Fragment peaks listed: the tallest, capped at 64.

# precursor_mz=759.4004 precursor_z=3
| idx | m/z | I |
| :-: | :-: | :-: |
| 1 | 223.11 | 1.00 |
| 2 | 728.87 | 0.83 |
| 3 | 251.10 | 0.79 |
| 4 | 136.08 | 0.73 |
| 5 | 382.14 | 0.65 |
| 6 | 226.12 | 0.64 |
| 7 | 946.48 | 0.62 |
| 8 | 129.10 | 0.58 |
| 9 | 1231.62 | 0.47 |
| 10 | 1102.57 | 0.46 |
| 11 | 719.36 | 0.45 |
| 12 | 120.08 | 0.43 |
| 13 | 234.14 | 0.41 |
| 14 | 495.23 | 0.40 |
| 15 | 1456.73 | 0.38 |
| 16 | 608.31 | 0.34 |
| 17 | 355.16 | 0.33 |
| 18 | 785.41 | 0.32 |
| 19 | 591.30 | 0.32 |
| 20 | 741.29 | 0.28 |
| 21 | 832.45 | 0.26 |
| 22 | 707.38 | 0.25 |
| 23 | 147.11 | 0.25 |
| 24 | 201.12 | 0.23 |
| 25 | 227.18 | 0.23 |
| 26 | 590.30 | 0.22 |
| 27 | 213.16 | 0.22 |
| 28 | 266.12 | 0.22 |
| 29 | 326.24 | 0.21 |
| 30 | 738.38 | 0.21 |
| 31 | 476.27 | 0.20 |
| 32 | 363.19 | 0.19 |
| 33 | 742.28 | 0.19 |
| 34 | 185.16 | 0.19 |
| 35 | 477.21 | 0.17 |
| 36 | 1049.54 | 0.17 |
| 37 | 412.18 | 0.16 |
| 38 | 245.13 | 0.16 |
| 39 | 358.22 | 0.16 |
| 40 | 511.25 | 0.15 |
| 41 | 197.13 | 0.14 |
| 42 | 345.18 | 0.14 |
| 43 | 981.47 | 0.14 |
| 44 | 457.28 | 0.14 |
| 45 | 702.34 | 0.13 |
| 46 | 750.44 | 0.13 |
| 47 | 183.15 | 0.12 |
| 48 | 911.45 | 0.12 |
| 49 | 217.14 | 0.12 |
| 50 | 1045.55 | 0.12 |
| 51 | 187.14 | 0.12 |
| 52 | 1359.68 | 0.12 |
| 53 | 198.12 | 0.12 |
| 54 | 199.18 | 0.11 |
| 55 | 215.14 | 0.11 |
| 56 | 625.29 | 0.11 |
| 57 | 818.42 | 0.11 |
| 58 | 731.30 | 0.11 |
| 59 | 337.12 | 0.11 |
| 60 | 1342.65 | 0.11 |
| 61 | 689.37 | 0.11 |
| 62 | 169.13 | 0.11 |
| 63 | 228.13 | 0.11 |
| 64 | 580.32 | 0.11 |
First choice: SYMLLVLPQEGVNIQDIESK, 99%
Modified residues: none
Precursor mass error: +1.0 ppm
Bonds covered: 17 of 19
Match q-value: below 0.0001
Protein: Angiotensinogen (agt, A0A8C4E112)
Residues: 317-336
Protein's organism: Dicentrarchus labrax
Measured neutral mass: 2275.179 Da
Fragment matches: 147.11 is y1; 234.14 is y2; 363.19 is y3; 476.27 is y4; 591.30 is y5; 719.36 is y6; 832.45 is y7; 946.48 is y8; 1045.55 is y9; 1102.57 is y10; 1359.68 is y12; 1456.73 is y13; 728.87 is y13^2; 785.41 is y14^2; 251.10 is b2; 382.14 is b3; 495.23 is b4; 608.31 is b5; 707.38 is b6; 129.10 is y1-H2O; 345.18 is y3-H2O; 702.34 is y6-NH3; 1342.65 is y12-NH3; 590.30 is b5-H2O; 689.37 is b6-H2O; 223.11 is a2; 185.16 is internal-LV-CO; 198.12 is internal-PQ-CO; 199.18 is internal-LL-CO; 213.16 is internal-LV; 217.14 is internal-ML-CO; 226.12 is internal-PQ; 227.18 is internal-LL; 228.13 is internal-NI; 245.13 is internal-ML; 326.24 is internal-LLV; 355.16 is internal-PQE; 358.22 is internal-MLL; 412.18 is internal-PQEG; 457.28 is internal-MLLV; 511.25 is internal-PQEGV; 625.29 is internal-PQEGVN; 136.08 is immonium Y

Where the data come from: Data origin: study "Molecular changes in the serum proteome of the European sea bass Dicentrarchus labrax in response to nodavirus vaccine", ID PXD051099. Taxon: Dicentrarchus labrax. Experimental condition: material: blood serum. The digestion used trypsin. Recorded on Orbitrap Exploris 480.